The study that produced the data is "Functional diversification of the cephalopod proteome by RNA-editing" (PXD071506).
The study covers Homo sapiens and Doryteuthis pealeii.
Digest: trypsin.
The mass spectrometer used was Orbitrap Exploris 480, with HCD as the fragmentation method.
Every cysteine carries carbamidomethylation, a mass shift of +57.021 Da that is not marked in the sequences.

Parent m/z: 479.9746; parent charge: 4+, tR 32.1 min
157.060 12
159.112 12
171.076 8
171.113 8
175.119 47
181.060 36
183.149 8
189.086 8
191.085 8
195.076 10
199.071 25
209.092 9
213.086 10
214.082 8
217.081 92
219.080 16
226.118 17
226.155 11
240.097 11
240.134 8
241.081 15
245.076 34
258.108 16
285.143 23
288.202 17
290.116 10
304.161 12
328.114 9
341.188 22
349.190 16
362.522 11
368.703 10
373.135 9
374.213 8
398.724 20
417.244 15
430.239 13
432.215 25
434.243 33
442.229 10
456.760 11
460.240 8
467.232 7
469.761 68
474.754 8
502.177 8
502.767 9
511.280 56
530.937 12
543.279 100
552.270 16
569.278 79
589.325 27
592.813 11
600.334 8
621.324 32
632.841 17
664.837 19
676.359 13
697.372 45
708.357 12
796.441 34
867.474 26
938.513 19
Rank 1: DEQESSGVM(+15.99)AAVKHQER (firm, 99%)
Modifications: oxidation on M9
Matched intensity: 72%
Cleavages seen: 15 of 16
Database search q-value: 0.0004
From protein: Myosin heavy chain V (MyoV, Q9U487)
Position in protein: 1451-1467
Neutral mass: 1915.869 Da
Interpreted peaks: 543.279 [y9++], 217.081 [a2], 569.278 [y4], 469.761 [y8++], 511.280 [y9-CH4SO++], 175.119 [y1], 697.372 [y5], 796.441 [y6], 245.076 [b2], 434.243 [y7++], 621.324 [y11++], 589.325 [y11-CH4SO++], 867.474 [y7], 432.215 [y3], 285.143 [y4++], 398.724 [y6++], 938.513 [y8], 664.837 [y12++], 632.841 [y12-CH4SO++], 349.190 [y5++], 219.080 [M(+15.99)A internal], 258.108 [EQ internal], 676.359 [y13-CH4SO++], 708.357 [y13++], 304.161 [y2], 240.097 [EQ-H2O internal], 592.813 [y10++], 362.522 [y9+++], 290.116 [M(+15.99)AA internal], 373.135 [b3], 171.113 [AV internal], 191.085 [M(+15.99)A-CO internal], 502.177 [b4]